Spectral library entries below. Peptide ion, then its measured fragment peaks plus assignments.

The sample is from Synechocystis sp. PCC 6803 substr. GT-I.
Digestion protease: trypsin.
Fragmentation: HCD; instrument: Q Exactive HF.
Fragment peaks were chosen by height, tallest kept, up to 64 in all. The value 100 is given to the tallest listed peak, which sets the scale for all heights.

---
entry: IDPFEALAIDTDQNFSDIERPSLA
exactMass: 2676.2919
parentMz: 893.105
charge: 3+
mz: [209.974,229.118,374.171,387.223,445.209,524.578,543.326,552.344,558.294,558.848,559.098,580.110,586.364,586.614,614.131,614.381,614.634,620.885,629.331,641.897,642.149,642.400,648.402,648.653,648.903,669.666,672.367,673.319,676.168,676.420,676.670,681.172,703.937,704.187,710.690,740.458,740.711,744.358,744.963,745.213,761.473,761.722,765.974,766.224,766.476,785.452,786.397,787.742,857.441,868.037,868.289,872.542,872.792,888.545,889.049,889.300,889.552,900.480,934.451,987.511,1019.544,1081.516,1134.578,1248.625]
abundance: [21,15,23,23,24,15,33,17,20,16,15,14,27,21,22,35,29,20,26,25,34,25,17,30,22,21,36,25,23,33,30,16,19,20,14,15,15,22,20,23,20,33,42,56,68,24,19,15,40,21,24,20,22,18,39,74,73,38,26,100,16,20,30,22]
annotation: [null,"b2+","int(PFE)","y4+","int(PFEA)",null,"y5+",null,"int(PFEAL)",null,null,null,null,null,null,null,null,null,"int(PFEALA)",null,null,null,null,null,null,null,"y6+","b6+",null,null,null,null,null,null,null,null,null,null,null,null,null,null,null,null,null,"y7+","b7+",null,"b8+",null,null,null,null,null,null,null,null,"y8+",null,"y9+",null,null,"y10+","y11+"]
ID confidence: 99%